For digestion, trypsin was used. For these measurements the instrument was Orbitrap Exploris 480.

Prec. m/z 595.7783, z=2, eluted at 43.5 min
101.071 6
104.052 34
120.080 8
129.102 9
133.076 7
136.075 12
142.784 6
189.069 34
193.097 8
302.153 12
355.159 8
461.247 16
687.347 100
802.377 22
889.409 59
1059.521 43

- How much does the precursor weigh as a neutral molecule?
  It comes to 1189.542 Da, via (m/z − 1.00728) × 2.

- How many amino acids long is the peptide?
  11 residues in total.

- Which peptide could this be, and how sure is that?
  MGLSDPEGAWK - very high, 99%

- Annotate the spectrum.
  imm. M = 104.052 | y1-H2O = 129.102 | b2 = 189.069 | b3 = 302.153 | internal-PEGA = 355.159 | y4 = 461.247 | y6 = 687.347 | y7 = 802.377 | y8 = 889.409 | y10 = 1059.521

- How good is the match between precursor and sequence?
  theoretical_mz=595.7792; error=-1.4 ppm.

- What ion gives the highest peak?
  You are looking at y6 at m/z 687.347, which corresponds to the last 6 residues (PEGAWK), charge 1+.

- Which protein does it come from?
  C-type lectin domain family 10 member A (CLEC10A, Q8IUN9), residues 239 to 249.